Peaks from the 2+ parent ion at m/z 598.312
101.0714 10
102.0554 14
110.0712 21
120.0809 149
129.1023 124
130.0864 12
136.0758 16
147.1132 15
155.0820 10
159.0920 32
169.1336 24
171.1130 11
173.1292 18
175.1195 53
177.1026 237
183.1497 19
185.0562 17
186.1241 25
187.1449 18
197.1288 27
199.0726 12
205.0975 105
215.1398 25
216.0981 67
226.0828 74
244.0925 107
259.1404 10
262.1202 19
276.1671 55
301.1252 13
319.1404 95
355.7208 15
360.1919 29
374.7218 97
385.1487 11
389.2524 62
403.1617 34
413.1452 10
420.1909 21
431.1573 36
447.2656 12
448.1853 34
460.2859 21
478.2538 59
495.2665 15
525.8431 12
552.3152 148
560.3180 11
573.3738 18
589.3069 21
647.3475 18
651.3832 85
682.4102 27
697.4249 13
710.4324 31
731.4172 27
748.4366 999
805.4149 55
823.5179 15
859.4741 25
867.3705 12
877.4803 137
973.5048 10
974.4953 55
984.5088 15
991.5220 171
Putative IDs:
1. GFNEPVYITR | firm
PTMs: none
Elemental formula: C55H82N14O16
Monoisotopic mass: 1194.6033 Da
Intensity explained: 80%
Bond coverage: 8 of 9
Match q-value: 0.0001
From protein: Uncharacterized protein (MMP0718, Q6LZB1)
Residues: 35-44
Species: Methanococcus maripaludis
Precursor neutral mass: 1194.609 Da
Residues the ladder does not order: G1-F2
Annotation:
y1: 175.1195
y2: 276.1671
y3: 389.2524
y4: 552.3152
y5: 651.3832
y6: 748.4366
y6++: 374.7218
y7: 877.4803
y8: 991.5220
b2: 205.0975
b3: 319.1404
b4: 448.1853
y2-NH3: 259.1404
y6-NH3: 731.4172
y7-H2O: 859.4741
y8-H2O: 973.5048
y8-NH3: 974.4953
b4-NH3: 431.1573
a2: 177.1026
a4: 420.1909
precursor-H2O++: 589.3069
internal-PV-CO: 169.1336
internal-IT-CO: 187.1449
internal-PV: 197.1288
internal-IT: 215.1398
internal-NE-CO: 216.0981
internal-NE-H2O: 226.0828
internal-NE: 244.0925
internal-FN: 262.1202
internal-PVY: 360.1919
imm(E): 102.0554
imm(F): 120.0809
imm(Y): 136.0758
Likely also present: LEGHGKVSITLDDAGKPTDVKLHITALR, 5+, precursor 597.74. Ions: y4 460.2859, y5 573.3738, y6 710.4324, y7 823.5179

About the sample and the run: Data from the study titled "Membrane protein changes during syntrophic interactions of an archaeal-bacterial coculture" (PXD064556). Species in the dataset: Nitratidesulfovibrio vulgaris str. Hildenborough and Methanococcus maripaludis S2. Digest: trypsin. Precursors were fragmented using HCD; instrument: Orbitrap Exploris 480.